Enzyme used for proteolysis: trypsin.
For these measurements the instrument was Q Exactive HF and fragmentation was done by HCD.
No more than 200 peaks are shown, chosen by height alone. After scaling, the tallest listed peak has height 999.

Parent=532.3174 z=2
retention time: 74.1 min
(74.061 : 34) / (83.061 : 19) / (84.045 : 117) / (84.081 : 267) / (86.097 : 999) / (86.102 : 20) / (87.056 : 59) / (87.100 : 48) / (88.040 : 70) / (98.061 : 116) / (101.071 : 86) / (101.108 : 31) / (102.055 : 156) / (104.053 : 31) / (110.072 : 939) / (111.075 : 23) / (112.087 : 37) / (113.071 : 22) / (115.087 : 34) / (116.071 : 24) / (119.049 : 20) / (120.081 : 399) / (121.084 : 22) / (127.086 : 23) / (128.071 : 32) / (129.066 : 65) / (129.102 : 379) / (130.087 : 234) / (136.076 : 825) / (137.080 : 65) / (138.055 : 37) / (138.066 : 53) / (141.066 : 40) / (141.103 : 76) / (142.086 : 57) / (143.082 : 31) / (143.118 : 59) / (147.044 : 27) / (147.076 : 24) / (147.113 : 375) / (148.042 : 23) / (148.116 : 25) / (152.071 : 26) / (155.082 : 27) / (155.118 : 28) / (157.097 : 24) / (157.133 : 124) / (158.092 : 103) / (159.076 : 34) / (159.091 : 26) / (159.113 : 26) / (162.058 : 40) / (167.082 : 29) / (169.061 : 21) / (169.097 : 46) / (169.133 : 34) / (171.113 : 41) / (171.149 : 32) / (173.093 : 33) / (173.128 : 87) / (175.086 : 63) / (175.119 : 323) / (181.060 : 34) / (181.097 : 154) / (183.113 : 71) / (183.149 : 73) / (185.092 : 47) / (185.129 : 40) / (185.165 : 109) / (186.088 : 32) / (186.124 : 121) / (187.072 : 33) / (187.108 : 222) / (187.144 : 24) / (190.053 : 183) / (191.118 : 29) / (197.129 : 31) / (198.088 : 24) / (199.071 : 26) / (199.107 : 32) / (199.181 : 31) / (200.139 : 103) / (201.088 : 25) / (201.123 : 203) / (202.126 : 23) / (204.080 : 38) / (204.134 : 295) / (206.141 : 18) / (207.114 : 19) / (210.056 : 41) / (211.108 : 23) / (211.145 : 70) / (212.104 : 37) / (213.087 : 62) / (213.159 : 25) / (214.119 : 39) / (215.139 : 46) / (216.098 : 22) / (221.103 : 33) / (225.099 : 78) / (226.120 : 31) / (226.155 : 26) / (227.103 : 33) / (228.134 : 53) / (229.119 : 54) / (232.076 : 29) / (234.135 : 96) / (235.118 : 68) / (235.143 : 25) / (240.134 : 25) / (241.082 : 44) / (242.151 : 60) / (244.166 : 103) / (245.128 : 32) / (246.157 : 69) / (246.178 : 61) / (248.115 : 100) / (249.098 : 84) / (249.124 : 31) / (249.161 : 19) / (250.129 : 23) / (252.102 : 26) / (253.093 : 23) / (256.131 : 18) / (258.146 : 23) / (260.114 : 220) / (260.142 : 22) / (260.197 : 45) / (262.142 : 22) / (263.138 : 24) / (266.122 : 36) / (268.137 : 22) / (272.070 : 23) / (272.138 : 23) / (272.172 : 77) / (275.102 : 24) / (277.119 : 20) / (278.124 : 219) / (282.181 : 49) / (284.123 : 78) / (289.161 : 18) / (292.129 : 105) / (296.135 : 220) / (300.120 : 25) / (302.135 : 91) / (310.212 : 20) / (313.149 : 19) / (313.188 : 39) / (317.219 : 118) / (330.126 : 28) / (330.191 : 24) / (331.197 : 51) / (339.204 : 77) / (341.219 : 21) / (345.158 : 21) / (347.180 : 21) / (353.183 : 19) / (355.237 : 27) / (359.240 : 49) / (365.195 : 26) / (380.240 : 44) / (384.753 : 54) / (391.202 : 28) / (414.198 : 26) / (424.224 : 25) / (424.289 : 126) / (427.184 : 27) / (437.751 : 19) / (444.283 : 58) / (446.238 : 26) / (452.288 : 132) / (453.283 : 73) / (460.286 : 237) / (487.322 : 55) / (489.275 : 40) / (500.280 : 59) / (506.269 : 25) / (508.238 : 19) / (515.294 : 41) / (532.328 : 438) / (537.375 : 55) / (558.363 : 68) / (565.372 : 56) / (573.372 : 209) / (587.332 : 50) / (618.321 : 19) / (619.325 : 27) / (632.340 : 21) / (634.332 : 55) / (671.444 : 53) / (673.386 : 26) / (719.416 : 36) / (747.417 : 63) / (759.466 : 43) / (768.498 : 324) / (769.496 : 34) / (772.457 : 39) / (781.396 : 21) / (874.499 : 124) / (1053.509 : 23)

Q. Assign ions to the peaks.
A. 84.081 (immonium K-NH3), 86.097 (immonium L/I), 87.100 (immonium L/I isotope), 101.108 (immonium K), 110.072 (immonium H), 111.075 (immonium H isotope), 129.102 (y1-H2O), 130.087 (y1-NH3), 141.066 (b2-H2O), 147.113 (y1), 148.116 (y1 isotope), 159.076 (b2), 186.124 (y2-H2O), 187.108 (y2-NH3), 204.134 (y2), 242.151 (internal-LAG), 244.166 (y5(2+)), 278.124 (b3-H2O), 282.181 (internal-PLA), 289.161 (b6(2+)), 296.135 (b3), 317.219 (y3), 339.204 (internal-PLAG), 341.219 (internal-GLLG), 355.237 (internal-LAGL), 384.753 (y8(2+)), 452.288 (internal-PLAGL), 453.283 (y9(2+)), 487.322 (y5), 506.269 (b5), 558.363 (y6), 565.372 (internal-PLAGLL), 634.332 (b7), 671.444 (y7), 719.416 (a8), 747.417 (b8), 768.498 (y8), 769.496 (y8 isotope)

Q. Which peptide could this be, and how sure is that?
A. ASHPLAGLLGK
Probability: 99%

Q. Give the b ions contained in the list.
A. b2, b3, b5, b6, b7 and b8.

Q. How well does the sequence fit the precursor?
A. The m/z calculates to 532.3166, so the error is +1.6 ppm.

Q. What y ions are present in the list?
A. y1, y2, y3, y5, y6, y7, y8 and y9.

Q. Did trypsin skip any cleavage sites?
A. The peptide contains none.